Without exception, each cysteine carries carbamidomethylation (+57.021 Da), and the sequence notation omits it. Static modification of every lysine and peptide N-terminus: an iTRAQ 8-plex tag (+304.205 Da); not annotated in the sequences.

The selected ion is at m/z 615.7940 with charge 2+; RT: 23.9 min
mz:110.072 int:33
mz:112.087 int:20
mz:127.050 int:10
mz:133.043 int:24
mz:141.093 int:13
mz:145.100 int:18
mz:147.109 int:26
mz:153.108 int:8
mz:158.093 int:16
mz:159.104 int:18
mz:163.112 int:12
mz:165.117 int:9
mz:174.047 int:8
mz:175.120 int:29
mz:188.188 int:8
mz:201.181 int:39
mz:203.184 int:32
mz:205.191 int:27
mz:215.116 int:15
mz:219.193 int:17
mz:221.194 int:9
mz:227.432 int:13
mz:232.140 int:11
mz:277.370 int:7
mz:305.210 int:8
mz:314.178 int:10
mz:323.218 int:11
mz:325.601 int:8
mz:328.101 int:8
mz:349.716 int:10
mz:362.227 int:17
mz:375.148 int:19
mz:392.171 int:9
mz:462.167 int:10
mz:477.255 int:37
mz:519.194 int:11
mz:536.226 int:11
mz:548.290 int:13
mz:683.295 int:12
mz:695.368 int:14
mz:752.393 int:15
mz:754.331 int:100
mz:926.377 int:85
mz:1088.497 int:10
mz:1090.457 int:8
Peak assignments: y1 = 175.120 | y2 = 232.140 | y3 = 392.171 | y5 = 536.226 | y6 = 683.295 | y7 = 754.331 | b2 = 477.255 | b4 = 695.368 | b5 = 752.393 | y1-NH3 = 158.093 | y2-NH3 = 215.116 | y3-NH3 = 375.148 | y5-NH3 = 519.194 | imm(R-NH3) = 112.087 | imm(C(cam)) = 133.043
Interpretation: GDAFGSCGR
Est. probability: 0.99
Modified residues: only the fixed ones | Precursor mass error: -2.5 ppm | Matched intensity: 40% | Bonds covered: 7 of 8 | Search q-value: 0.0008 | Observed mass: 1229.573 Da | Order taken from the database: G1-D2

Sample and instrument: Origin (species): Capra hircus. The sample: strain: Anhui white goat; material: ovary; itraq mix: prepubertal and pubertal ovaries. Proteins were cut into peptides with trypsin. Mass spectrometer used: Q Exactive HF.